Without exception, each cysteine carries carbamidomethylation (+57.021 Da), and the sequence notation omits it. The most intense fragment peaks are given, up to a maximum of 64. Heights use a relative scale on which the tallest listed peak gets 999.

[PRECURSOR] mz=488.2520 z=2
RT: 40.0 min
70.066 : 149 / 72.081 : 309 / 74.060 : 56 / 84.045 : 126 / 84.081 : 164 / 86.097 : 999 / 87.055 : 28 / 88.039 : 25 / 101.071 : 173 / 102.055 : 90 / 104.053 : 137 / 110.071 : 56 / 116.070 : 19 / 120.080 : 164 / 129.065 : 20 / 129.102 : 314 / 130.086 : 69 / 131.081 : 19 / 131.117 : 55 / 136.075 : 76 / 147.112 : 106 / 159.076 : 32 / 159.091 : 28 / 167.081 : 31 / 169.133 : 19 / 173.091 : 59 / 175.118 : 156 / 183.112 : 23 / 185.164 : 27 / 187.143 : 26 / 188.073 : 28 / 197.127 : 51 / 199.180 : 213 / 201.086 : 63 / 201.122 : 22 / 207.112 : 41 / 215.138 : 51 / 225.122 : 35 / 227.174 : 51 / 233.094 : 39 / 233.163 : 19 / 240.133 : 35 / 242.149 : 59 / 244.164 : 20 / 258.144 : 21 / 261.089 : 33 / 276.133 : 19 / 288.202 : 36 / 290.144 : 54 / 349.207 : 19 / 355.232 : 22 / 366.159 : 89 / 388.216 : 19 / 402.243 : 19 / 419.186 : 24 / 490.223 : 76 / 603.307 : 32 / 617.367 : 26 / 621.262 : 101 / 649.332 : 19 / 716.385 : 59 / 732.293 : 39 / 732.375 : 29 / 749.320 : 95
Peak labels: 175.118 y1, 290.144 y2, 419.186 y3, 490.223 y4, 621.262 y5, 749.320 y6, 227.174 b2, 355.232 b3, 732.293 y6-17, 366.159 y6-18^2, 199.180 a2, 173.091 int(AE-28), 201.086 int(AE), 242.149 int(IQ), 84.045 imm(E-18), 86.097 imm(L/I), 88.039 imm(D), 101.071 imm(Q), 102.055 imm(E), 104.053 imm(M)
Ranked matches: {"LIQMAEDR": "about even", "LLQMAEDR": "about even"}
I/L variants: identical fragment masses.
Measured neutral mass: 974.489 Da

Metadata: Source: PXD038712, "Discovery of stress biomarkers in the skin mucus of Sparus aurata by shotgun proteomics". Sample: Sparus aurata. Sample details: material: skin mucus; treatment: hypoxia. Digest: trypsin. What were the spectra measured on? Q Exactive.